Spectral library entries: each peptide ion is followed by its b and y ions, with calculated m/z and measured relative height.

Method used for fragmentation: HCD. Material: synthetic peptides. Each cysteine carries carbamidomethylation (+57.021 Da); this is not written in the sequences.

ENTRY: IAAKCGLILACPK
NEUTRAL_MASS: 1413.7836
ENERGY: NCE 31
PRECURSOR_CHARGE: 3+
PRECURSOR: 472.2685
#m/z|Rel. Int.|Ion
588.3174|999|y5+
244.1656|801|y2+
475.2333|704|y4+
714.3967|600|b7+
651.3571|490|y12++
701.4014|439|y6+
1031.5376|409|y9+
404.1962|312|y3+
185.1284|270|b2+
601.3126|262|b6+
871.5070|262|y8+
827.4808|239|b8+
615.8385|230|y11++
580.3199|178|y10++
147.1128|132|y1+
634.8463|120|b12++
294.6623|66|y5++
814.4855|62|y7+
301.1600|52|b6++
1159.6326|32|y10+
END

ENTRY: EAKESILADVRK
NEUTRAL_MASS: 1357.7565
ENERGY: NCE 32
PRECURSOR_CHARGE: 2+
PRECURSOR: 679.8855
#m/z|Rel. Int.|Ion
402.2823|999|y3+
901.5466|716|y8+
701.4304|596|y6+
1030.5891|593|y9+
579.8457|356|y10++
588.3464|323|y5+
814.5145|261|y7+
458.2245|223|b4+
517.3093|136|y4+
606.8328|129|b11++
615.3643|128|y11++
957.4888|99|b9+
545.2566|87|b5+
658.3406|81|b6+
329.1819|78|b3+
515.7982|68|y9++
303.2139|58|y2+
1158.6841|58|y10+
147.1128|33|y1+
201.0870|27|b2+
771.4247|26|b7+
842.4618|17|b8+
451.2769|9|y8++
END

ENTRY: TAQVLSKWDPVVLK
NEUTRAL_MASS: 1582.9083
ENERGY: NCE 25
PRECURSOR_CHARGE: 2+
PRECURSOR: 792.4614
#m/z|Rel. Int.|Ion
555.3865|999|y5+
1029.5364|827|b9+
1071.6198|383|y9+
260.1969|343|y2+
301.1506|288|b3+
856.4927|280|y7+
400.2191|263|b4+
1184.7037|237|y10+
1324.7260|175|b12+
706.4190|164|y12++
513.3031|162|b5+
147.1128|159|y1+
642.3897|141|y11++
613.3324|130|b11++
984.5877|129|y8+
359.2653|118|y3+
1225.6576|110|b11+
563.7982|108|b10++
1283.7722|106|y11+
662.8666|98|b12++
914.5094|93|b8+
600.3351|91|b6+
670.4134|81|y6+
728.4301|37|b7+
741.9376|36|y13++
173.0921|26|b2+
END

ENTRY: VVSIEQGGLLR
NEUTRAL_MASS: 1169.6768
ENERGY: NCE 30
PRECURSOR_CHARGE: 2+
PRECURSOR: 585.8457
#m/z|Rel. Int.|Ion
972.5472|999|y9+
772.4312|458|y7+
199.1441|268|b2+
643.3886|230|y6+
515.3300|175|y5+
885.5153|148|y8+
286.1761|102|b3+
1071.6157|41|y10+
175.1190|37|y1+
458.3085|32|y4+
288.2030|29|y2+
486.7773|20|y9++
386.7192|18|y7++
536.3115|16|y10++
443.2613|12|y8++
399.2602|7|b4+
528.3028|7|b5+
401.2871|7|y3+
END

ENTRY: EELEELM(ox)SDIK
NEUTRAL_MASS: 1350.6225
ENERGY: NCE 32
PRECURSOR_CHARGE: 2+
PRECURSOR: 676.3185
#m/z|Rel. Int.|Ion
259.0925|999|b2+
851.4179|825|y7+
980.4605|651|y8+
722.3753|584|y6+
609.2913|501|y5+
260.1969|405|y2+
462.2558|371|y4+
1093.5446|344|y9+
372.1765|315|b3+
147.1128|218|y1+
375.2238|101|y3+
547.2759|40|y9++
630.2617|25|b5+
361.6913|23|y6++
743.3458|20|b6+
END

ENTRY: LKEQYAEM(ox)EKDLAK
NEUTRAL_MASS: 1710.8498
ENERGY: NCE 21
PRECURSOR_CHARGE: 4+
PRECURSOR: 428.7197
#m/z|Rel. Int.|Ion
533.5959|999|y13+++
525.7604|644|y9++
490.2419|278|y8++
607.2921|186|y10++
425.7206|64|y7++
499.2875|54|b4+
405.1971|43|y10+++
147.1128|43|y1+
331.2340|40|y3+
331.6790|39|b5++
350.8427|34|y9+++
747.8609|32|b12++
691.3188|30|b11++
242.1863|22|b2+
490.8976|22|y12+++
662.3508|21|b5+
735.8427|21|y12++
250.1474|17|b4++
446.2609|17|y4+
367.1976|16|b6++
461.2150|15|b11+++
218.1499|12|y2+
522.5887|11|b13+++
371.2289|11|b3+
703.3985|8|y6+
671.3214|8|y11++
574.3559|7|y5+
431.7189|5|b7++
850.4339|5|y7+
505.2366|4|b8++
422.8727|4|b10+++
447.8834|3|y11+++
733.3879|3|b6+
327.1637|3|y8+++
287.6816|3|y5++
352.2029|2|y6++
END

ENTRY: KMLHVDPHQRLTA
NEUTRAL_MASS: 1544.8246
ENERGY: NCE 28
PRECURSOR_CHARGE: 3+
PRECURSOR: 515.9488
#m/z|Rel. Int.|Ion
411.7327|999|y7++
724.3810|339|b6+
363.2063|88|y6++
588.3464|77|y5+
510.2857|68|b4+
709.3721|52|y12++
643.8518|38|y11++
587.3098|35|y10++
822.4581|28|y7+
362.6942|15|b6++
609.3541|10|b5+
460.2878|8|y4+
518.7803|7|y9++
479.7500|7|b8++
373.2268|7|b3+
937.4850|6|y8+
260.1427|6|b2+
191.1026|5|y2+
469.2462|5|y8++
728.8957|4|b12++
1036.5535|3|y9+
411.2206|3|b7++
END

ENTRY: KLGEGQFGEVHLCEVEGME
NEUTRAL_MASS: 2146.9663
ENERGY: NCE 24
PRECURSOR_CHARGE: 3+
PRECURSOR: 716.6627
#m/z|Rel. Int.|Ion
935.4436|999|b17++
148.0604|760|y1+
1000.9639|436|b18++
906.9329|335|b16++
842.4116|298|b15++
792.8774|221|b14++
279.1009|129|y2+
728.3561|68|b13++
336.1224|53|y3+
428.2504|39|b4+
465.1650|36|y4+
1045.5312|34|b10+
946.4629|34|b9+
END

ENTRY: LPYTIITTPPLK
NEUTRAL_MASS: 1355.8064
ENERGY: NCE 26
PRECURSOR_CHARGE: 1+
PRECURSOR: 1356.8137
#m/z|Rel. Int.|Ion
454.3024|999|y4+
903.5186|247|b8+
656.3978|222|y6+
588.3392|184|b5+
555.3501|175|y5+
701.4232|163|b6+
769.4818|107|y7+
475.2551|95|b4+
802.4709|57|b7+
1146.6769|53|y10+
1210.7081|51|b11+
983.6136|30|y9+
1243.7296|30|y11+
END

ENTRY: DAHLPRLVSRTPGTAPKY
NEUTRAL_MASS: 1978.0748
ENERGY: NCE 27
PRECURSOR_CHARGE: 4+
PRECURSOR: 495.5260
#m/z|Rel. Int.|Ion
495.7720|999|y9++
182.0812|136|y1+
524.9584|116|b15+++
786.9339|99|b15++
598.3442|47|y16+++
552.6579|43|y15+++
600.0076|41|b17+++
514.9632|39|y14+++
324.1302|22|b3+
501.2793|17|b14+++
751.4153|15|b14++
579.3137|14|y5+
187.0713|13|b2+
310.1761|11|y2+
407.2289|9|y3+
402.2298|7|b7++
645.3643|6|y12++
451.7640|5|b8++
539.2880|5|y10++
437.2143|4|b4+
367.1976|4|y7++
END

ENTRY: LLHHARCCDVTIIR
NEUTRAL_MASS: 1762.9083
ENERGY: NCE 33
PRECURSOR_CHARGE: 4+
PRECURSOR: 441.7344
#m/z|Rel. Int.|Ion
582.2635|999|b9++
502.3347|877|y4+
401.2871|691|y3+
288.2030|567|y2+
175.1190|511|y1+
364.2343|237|b3+
388.5114|195|b9+++
251.1503|165|b4++
632.3185|153|y10++
700.8479|129|y11++
455.2168|126|b11+++
227.1754|103|b2+
631.7977|100|b10++
513.2540|80|y12+++
601.4032|63|y5+
444.7347|43|b7++
524.7500|40|b8++
467.5677|32|y11+++
501.2932|27|b4+
350.1691|25|b8+++
596.7999|23|y9++
END

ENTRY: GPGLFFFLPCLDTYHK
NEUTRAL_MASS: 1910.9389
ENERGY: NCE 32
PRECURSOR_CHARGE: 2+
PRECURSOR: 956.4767
#m/z|Rel. Int.|Ion
1033.4772|999|y8+
1146.5612|390|y9+
1293.6296|379|y10+
1587.7665|311|y12+
1440.6980|291|y11+
472.2554|236|b5+
212.1030|199|b3+
155.0815|185|b2+
325.1870|175|b4+
548.2827|168|y4+
663.3097|160|y5+
END